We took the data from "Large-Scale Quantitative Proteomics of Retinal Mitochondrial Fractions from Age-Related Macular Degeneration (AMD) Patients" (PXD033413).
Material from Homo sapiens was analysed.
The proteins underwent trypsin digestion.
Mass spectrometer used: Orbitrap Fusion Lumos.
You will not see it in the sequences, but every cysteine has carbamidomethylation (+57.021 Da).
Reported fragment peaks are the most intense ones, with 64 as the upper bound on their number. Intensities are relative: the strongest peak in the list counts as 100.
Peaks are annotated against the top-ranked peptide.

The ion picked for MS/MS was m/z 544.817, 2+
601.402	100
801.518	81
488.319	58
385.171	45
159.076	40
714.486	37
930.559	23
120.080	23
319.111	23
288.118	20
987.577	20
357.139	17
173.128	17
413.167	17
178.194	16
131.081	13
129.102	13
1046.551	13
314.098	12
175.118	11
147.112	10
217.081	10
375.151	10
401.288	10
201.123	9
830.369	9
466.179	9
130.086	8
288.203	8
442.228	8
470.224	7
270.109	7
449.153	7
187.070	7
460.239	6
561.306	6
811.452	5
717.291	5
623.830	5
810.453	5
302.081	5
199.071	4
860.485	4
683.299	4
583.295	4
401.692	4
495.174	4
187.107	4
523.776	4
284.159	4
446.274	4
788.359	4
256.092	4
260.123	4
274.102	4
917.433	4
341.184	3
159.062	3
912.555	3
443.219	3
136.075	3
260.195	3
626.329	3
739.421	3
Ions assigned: [(175.118, "y1 +R"), (288.203, "y2 +L"), (401.288, "y3 +L"), (488.319, "y4 +S"), (601.402, "y5 +L"), (714.486, "y6 +I"), (801.518, "y7 +S"), (930.559, "y8 +E"), (987.577, "y9 +G"), (159.076, "b2 +TG"), (288.118, "b3 +E"), (375.151, "b4 +S"), (912.555, "y8-H2O"), (270.109, "b3-H2O"), (357.139, "b4-H2O"), (470.224, "b5-H2O"), (131.081, "a2"), (260.123, "a3"), (173.128, "internal-SI-CO"), (187.070, "internal-GE"), (199.071, "internal-ES-H2O"), (201.123, "internal-SI"), (217.081, "internal-ES"), (256.092, "internal-GES-H2O"), (274.102, "internal-GES")]
Possible peptides: {"TGESILSLLR": "very high, 99%"}
Modified residues: none | Elemental formula: C47H85N13O16 | Monoisotopic mass: 1087.6237 Da | Bonds covered: 9 of 9 | From protein: Dol-P-Man:Man(5)GlcNAc(2)-PP-Dol alpha-1,3-mannosyltransferase (ALG3, Q92685) | Residues whose order the peaks leave open: none